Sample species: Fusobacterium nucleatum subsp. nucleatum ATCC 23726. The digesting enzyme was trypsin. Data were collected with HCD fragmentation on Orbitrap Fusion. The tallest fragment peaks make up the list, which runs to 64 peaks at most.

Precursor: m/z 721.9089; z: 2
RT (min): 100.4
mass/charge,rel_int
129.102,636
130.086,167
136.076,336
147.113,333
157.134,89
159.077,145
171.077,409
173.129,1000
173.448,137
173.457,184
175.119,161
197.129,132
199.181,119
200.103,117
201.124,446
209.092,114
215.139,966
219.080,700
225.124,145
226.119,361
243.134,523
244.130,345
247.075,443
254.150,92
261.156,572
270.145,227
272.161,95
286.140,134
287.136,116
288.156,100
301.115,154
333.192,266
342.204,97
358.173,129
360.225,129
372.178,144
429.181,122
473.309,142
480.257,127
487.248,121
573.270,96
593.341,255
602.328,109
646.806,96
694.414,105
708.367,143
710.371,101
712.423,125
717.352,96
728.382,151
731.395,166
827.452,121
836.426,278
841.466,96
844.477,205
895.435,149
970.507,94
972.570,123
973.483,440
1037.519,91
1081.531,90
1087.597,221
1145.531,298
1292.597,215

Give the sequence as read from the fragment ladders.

The precursor ion at m/z 721.9089 carries charge 2+, so its neutral mass is 1441.803 Da.

Reading the y ions from the C-terminus, with water plus a proton (19.018) as the start:
y1 147.113: +128.095 = K
y2 261.156: +114.043 = N
y3 360.225: +99.069 = V
y4 473.309: +113.084 = L/I
y6 731.395: +258.086 = a gap consistent with E + E
y7 844.477: +113.082 = L/I
y8 972.570: +128.093 = K
y9 1087.597: +115.027 = D
What is left from the last y ion to MH+: 355.21 = an unresolved gap

Reading the b ions from the N-terminus, with a proton (1.007) as the start:
b2 243.134: +242.127 = a gap consistent with E + L/I, or K + N
b(n) 712.423: +469.289 = an unresolved gap
b(n) 841.466: +129.043 = E
b(n) 970.507: +129.041 = E

Joining the ladders at b 243.134 and y 1087.597: 113.09 = L/I

That gives [242.127 Da]LDKLEELVNK; these steps do not settle the rest. L = Leu or Ile.

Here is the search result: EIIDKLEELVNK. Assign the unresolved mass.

- EI: calculated 242.127, observed 242.127
Peptide mass: 1441.803 Da (calculated).

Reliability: 0.99
Assignments:
* 129.102 = y1-H2O
* 130.086 = y1-NH3
* 147.113 = y1
* 215.139 = a2
* 225.124 = b2-H2O
* 243.134 = b2
* 244.130 = y2-NH3
* 261.156 = y2
* 342.204 = int IID
* 360.225 = y3
* 372.178 = int LEE
* 473.309 = y4
* 694.414 = b6-H2O
* 712.423 = b6
* 731.395 = y6
* 827.452 = y7-NH3
* 841.466 = b7
* 844.477 = y7
* 970.507 = b8
* 972.570 = y8
* 1087.597 = y9
Another precursor seems to contribute: SLSAQALSIFGDHQDIYAAR, 3+, precursor 721.70. Ions: y1 175.119, b2 201.124, b3 288.156, y4 480.257, b5 487.248, y5 593.341, y6 708.367, y7 836.426, y8 973.483, y10 1145.531, y11 1292.597